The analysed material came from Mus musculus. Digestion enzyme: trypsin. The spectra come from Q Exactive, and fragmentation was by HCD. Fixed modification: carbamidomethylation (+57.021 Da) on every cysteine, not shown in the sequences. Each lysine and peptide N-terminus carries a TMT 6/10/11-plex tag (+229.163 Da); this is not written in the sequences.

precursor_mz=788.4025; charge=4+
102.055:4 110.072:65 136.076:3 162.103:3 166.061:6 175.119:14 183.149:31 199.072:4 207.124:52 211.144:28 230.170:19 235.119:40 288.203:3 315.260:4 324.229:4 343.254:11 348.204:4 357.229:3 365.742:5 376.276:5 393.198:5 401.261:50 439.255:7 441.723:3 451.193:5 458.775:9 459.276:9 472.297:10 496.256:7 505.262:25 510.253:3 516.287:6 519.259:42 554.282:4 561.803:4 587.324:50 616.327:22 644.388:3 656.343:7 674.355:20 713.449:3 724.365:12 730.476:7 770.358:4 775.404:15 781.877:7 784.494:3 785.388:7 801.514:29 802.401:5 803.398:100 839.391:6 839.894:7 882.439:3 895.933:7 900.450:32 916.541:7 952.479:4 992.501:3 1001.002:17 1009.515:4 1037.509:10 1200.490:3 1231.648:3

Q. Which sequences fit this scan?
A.
#1 IEDSEPHIPLIDDTDAEDDAPTKR: confident, 99%

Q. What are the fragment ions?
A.
175.119 y1
730.476 y4
365.742 y4 2+
801.514 y5
401.261 y5 2+
916.541 y6
458.775 y6 2+
516.287 y7 2+
1231.648 y9
616.327 y9 2+
724.365 y11 2+
781.877 y12 2+
839.391 y13 2+
895.933 y14 2+
952.479 y15 2+
1001.002 y16 2+
343.254 b1
472.297 b2
587.324 b3
674.355 b4
803.398 b5
900.450 b6
1037.509 b7
519.259 b7 2+
713.449 y4-NH3
357.229 y4-NH3 2+
784.494 y5-NH3
656.343 b4-H2O
785.388 b5-H2O
882.439 b6-H2O
510.253 b7-H2O 2+
315.260 a1
775.404 a5
1009.515 a7
183.149 IP-CO internal
207.124 PH-CO internal
211.144 IP internal
235.119 PH internal
324.229 IPL internal
348.204 PHI internal
439.255 PLID internal
451.193 SEPH internal
554.282 PLIDD internal
102.055 imm(E)
110.072 imm(H)
230.170 whole tag
459.276 y6 2+ 13C
839.894 y13 2+ 13C

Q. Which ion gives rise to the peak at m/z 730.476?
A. The peak at m/z 730.476 is the ion y4, which here means the last 4 residues (PTKR), charge 1+.

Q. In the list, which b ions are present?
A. b1, b2, b3, b4, b5, b6 and b7.